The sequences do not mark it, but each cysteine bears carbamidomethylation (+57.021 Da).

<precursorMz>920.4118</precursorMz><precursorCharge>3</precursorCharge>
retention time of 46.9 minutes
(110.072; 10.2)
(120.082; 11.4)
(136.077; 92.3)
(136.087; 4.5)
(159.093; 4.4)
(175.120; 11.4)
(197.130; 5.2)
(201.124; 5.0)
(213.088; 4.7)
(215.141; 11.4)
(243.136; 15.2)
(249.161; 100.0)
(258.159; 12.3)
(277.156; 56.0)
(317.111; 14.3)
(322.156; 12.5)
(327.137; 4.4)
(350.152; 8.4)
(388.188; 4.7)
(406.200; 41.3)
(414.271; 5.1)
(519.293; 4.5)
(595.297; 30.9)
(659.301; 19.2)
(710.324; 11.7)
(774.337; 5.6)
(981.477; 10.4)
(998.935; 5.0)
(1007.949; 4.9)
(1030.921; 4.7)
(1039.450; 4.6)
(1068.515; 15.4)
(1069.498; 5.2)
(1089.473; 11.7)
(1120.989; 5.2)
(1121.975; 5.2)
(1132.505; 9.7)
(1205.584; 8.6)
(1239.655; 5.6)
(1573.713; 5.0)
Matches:
#1 YLEIYWETDYNHSGTIDAHEM(+15.99)R (0.90)
Chemical formula: C122H171N31O41S | Monoisotopic mass: 2758.1969 Da | Error: +6.0 ppm | Cleavages seen: 9 of 21 | Protein match: Calpain-8 (CAPN8, A6NHC0) | Residues: 610-631 | Species: Homo sapiens
Labelled peaks: 175.120 y1; 322.156 y2; 659.301 y5; 774.337 y6; 1132.505 y10; 1039.450 y17^2; 1120.989 y18^2; 277.156 b2; 406.200 b3; 519.293 b4; 258.159 y2-CH4SO; 595.297 y5-CH4SO; 710.324 y6-CH4SO; 981.477 y9-CH4SO; 1068.515 y10-CH4SO; 1030.921 y17-NH3^2; 388.188 b3-H2O; 249.161 a2; 197.130 int. TI-H2O; 215.141 int. TI; 243.136 int. LE; 350.152 int. YW; 110.072 imm. H; 136.077 imm. Y; 159.093 imm. W

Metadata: Organism(s): Homo sapiens. The sample was digested using trypsin. Fragment ions were generated by HCD.